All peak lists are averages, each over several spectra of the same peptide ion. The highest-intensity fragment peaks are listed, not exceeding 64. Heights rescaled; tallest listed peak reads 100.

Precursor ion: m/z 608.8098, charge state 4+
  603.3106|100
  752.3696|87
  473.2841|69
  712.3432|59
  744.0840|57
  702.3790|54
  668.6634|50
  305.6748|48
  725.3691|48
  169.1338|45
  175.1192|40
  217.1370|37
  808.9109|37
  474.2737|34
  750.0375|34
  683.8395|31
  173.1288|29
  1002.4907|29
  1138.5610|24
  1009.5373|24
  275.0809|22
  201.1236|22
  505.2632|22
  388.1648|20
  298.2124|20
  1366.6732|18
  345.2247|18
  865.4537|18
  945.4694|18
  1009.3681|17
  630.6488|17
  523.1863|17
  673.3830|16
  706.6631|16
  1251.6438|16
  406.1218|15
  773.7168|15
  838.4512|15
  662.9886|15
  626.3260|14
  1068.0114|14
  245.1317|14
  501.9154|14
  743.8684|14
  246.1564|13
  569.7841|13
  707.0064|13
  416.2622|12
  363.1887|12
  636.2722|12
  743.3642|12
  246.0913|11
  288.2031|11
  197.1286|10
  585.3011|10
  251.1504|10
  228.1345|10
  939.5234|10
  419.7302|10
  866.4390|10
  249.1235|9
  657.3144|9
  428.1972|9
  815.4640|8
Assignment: LALMNC(+57.02)LLHDIEGNLDHGGAIR, confident
Monoisotopic mass: 2431.2100 Da; Backbone bonds with an ion: 19 of 21; Protein match: Type I restriction enzyme EcoKI methylase subunit (hsdM, P08957); Position in protein: 224-245; Order taken from the database: G13-N14, G19-A20
Peak labels: 175.1192 y1, 217.1370 int LM-CO, 228.1345 int NL, 245.1317 int LM, 246.0913 int MN, 251.1504 int LH, 275.0809 int NC(+57.02), 288.2031 y2, 298.2124 b3, 305.6748 y6^2, 363.1887 y7^2, 388.1648 int NC(+57.02)L, 406.1218 int MNC(+57.02), 416.2622 y4, 419.7302 y8^2, 473.2841 y5, 501.9154 y14^3, 505.2632 y10^2, 569.7841 y11^2, 626.3260 y12^2, 630.6488 y17^3, 668.6634 y18^3, 683.8395 y13^2, 725.3691 y7, 743.3642 y14-H2O^2, 743.8684 y14-H2O^2 iso1, 750.0375 y20^3, 752.3696 y14^2, 773.7168 y21^3, 808.9109 y15^2, 838.4512 y8, 865.4537 y16^2, 945.4694 y17^2, 1002.4907 y18^2, 1068.0114 y19^2, 1138.5610 y11, 1251.6438 y12, 1366.6732 y13

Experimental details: The sample was obtained from Escherichia coli. For these spectra the fragmentation method was HCD.